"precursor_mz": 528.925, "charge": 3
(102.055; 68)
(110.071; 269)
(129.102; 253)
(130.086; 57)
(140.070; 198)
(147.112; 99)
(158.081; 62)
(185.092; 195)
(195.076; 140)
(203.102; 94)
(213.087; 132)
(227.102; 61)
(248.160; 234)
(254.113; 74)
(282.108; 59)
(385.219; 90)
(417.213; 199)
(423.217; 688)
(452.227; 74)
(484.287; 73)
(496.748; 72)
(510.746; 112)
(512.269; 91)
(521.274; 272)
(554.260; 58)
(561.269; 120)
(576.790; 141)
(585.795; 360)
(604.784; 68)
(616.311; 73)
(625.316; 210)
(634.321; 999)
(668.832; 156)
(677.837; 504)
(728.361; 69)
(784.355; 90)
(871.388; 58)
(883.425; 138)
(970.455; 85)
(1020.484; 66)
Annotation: 147.112 -> y1 +K, 248.160 -> y2 +T, 385.219 -> y3 +H, 484.287 -> y4 +V, 521.274 -> y9++, 585.795 -> y10++ +E, 634.321 -> y11++ +P, 423.217 -> y11+++, 677.837 -> y12++ +S, 452.227 -> y12+++, 728.361 -> y13++ +T, 129.102 -> y1-H2O, 130.086 -> y1-NH3, 512.269 -> y9-H2O++, 576.790 -> y10-H2O++, 625.316 -> y11-H2O++, 668.832 -> y12-H2O++, 213.087 -> b2-H2O, 102.055 -> a1, 203.102 -> a2, 185.092 -> int SP, 227.102 -> int PE, 110.071 -> immonium H
Peptide candidates:
#1 ETSPEQRGSEVHTK | very high
Molecular formula: C64H105N21O26
Theoretical neutral mass: 1583.7540 Da
Explained intensity: 76%
Bond coverage: 9 of 13
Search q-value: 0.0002
Organism: Homo sapiens
Observed mass: 1583.753 Da

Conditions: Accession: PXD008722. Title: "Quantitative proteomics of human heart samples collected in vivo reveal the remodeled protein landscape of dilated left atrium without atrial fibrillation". Sample source (organism): Homo sapiens. Experimental condition: material: right atrium biopsy; clinical group: mitral valve regurgitation; fraction: 3. Cleaved with trypsin. Fragmentation was carried out by HCD, with Q Exactive as the instrument.